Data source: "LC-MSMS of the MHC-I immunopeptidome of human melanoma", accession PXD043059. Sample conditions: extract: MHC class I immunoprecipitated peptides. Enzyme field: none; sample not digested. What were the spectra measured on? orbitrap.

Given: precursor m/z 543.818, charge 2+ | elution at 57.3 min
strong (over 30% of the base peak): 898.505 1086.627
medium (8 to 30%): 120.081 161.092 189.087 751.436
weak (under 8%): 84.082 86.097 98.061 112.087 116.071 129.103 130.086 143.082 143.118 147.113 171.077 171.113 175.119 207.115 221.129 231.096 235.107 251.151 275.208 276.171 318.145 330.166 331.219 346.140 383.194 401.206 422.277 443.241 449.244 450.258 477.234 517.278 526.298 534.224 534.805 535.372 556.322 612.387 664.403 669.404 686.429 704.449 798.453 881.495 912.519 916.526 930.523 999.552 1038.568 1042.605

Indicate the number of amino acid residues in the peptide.
9 residues.

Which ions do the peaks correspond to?
86.097 imm L/I
112.087 imm R-NH3
143.118 a2
171.113 b2
175.119 y1
331.219 y2
383.194 b4-H2O
401.206 b4
443.241 y3-NH3
450.258 y7-NH3++
534.805 precursor-H2O++
556.322 y4-NH3
669.404 y5-NH3
686.429 y5
798.453 y6-NH3
898.505 y7-H2O
912.519 b8
916.526 y7
1086.627 precursor

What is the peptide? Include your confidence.
GITEILERR [0.95]

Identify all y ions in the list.
y1, y2, y5 and y7.

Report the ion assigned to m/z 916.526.
m/z 916.526 = y7; the last 7 residues (TEILERR), charge 1+.

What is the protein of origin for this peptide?
Inhibitor of growth protein 3 (ING3, Q9NXR8), residues 114 to 122.